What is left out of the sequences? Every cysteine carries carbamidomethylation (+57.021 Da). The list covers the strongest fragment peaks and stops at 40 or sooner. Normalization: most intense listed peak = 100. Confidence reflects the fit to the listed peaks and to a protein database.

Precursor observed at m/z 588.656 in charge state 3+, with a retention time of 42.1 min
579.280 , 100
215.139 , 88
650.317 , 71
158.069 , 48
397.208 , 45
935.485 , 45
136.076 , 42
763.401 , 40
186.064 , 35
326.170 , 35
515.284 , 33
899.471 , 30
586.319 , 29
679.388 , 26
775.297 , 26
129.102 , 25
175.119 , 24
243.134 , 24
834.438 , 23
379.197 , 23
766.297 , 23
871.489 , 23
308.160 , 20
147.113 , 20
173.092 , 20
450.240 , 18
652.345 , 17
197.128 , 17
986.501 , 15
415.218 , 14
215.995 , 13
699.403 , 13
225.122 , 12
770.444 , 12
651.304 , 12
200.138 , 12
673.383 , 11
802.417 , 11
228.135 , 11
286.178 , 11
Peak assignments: y1 at 175.119; y5 at 673.383; y6 at 802.417; y7 at 899.471; y7²⁺ at 450.240; y8 at 986.501; b6 at 679.388
Putative peptide: QRPPTVVSPEFHTLR (probable, 90%)
Modified residues: none
Protein match: Protein Hook homolog 2 (Hook2, Q7TMK6)
Residues: 616-630
Organism: Mus musculus
Observed mass: 1762.946 Da
Residues the ladder does not order: Q1-V6, F11-L14

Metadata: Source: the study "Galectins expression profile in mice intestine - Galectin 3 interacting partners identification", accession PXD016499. The sample comes from Mus musculus. Sample details: strain: C57BL/6; material: jejunum enterocytes. For digestion, trypsin was used. Peptide fragmentation: HCD.